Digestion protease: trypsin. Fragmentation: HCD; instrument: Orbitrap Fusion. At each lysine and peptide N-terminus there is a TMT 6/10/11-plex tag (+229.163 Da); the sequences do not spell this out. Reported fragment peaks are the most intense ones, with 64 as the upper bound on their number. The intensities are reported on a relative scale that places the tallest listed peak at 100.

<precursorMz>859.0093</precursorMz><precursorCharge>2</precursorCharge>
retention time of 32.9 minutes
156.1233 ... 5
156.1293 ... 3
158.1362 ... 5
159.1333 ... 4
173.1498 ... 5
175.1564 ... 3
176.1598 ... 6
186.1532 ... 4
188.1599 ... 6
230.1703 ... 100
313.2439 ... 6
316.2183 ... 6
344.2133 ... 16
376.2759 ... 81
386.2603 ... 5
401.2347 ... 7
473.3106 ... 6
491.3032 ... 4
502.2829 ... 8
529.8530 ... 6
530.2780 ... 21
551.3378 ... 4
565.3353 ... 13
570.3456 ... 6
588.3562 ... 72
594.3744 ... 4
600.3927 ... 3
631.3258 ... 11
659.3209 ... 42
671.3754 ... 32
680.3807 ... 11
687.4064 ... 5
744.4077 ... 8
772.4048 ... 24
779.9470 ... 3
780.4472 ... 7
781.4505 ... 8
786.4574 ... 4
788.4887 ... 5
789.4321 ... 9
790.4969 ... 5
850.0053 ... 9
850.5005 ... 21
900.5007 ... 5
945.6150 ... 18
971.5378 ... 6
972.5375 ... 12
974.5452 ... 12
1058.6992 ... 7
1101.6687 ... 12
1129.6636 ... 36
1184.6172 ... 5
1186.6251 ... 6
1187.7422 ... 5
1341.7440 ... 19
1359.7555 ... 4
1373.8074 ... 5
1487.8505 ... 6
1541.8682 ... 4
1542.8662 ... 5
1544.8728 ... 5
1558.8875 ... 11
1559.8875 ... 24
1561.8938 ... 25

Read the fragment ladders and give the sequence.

The precursor's neutral mass is 1716.004 Da, given m/z 859.0093 and charge 2+.

y series | from C-terminus | start H2O + H+ (19.018):
y1 376.2759: +357.2581 = K(+229.16)
y2 491.3032: +115.0273 = D
y3 588.3562: +97.0530 = P
y4 945.6150: +357.2588 = K(+229.16)
y5 1058.6992: +113.0842 = L/I
y6 1187.7422: +129.0430 = E
y? 1373.8074: +186.0652 = possibly W, or A + D, or E + G (order not shown)
The whole peptide (MH+) lies 343.20 above the last y ion, matching N with the terminal +229.16

b ladder (N-terminus first), start = proton (1.007):
b1 344.2133: +343.2060 = N with the terminal +229.16
b2 401.2347: +57.0214 = G
b3 530.2780: +129.0433 = E
b4 659.3209: +129.0429 = E
b5 772.4048: +113.0839 = L/I
b6 1129.6636: +357.2588 = K(+229.16)
b8 1341.7440: +212.0804 = possibly D + P (order not shown)
Delta mass, final b ion to full peptide (MH+ minus water): 357.26 = K(+229.16)

For the matched peptide, NGEEIKPDK, the calculated mass is 1716.003 Da. The masses do not tell L from I, so that choice is not read from the ladders.

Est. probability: 0.99
Marked peaks:
376.2759 → y1+ +K
491.3032 → y2+ +D
588.3562 → y3+ +P
945.6150 → y4+ +K
473.3106 → y4++
1058.6992 → y5+ +I
529.8530 → y5++
1187.7422 → y6+ +E
594.3744 → y6++
1373.8074 → y8+ +GE
687.4064 → y8++
344.2133 → b1+ +N
401.2347 → b2+ +G
530.2780 → b3+ +E
659.3209 → b4+ +E
772.4048 → b5+ +I
1129.6636 → b6+ +K
565.3353 → b6++
1341.7440 → b8+ +PD
671.3754 → b8++
570.3456 → y3-H2O+
316.2183 → a1+
502.2829 → a3+
631.3258 → a4+
744.4077 → a5+
1101.6687 → a6+
850.0053 → precursor-H2O++
850.5005 → precursor-NH3++
600.3927 → int(EIK)
230.1703 → cleaved tag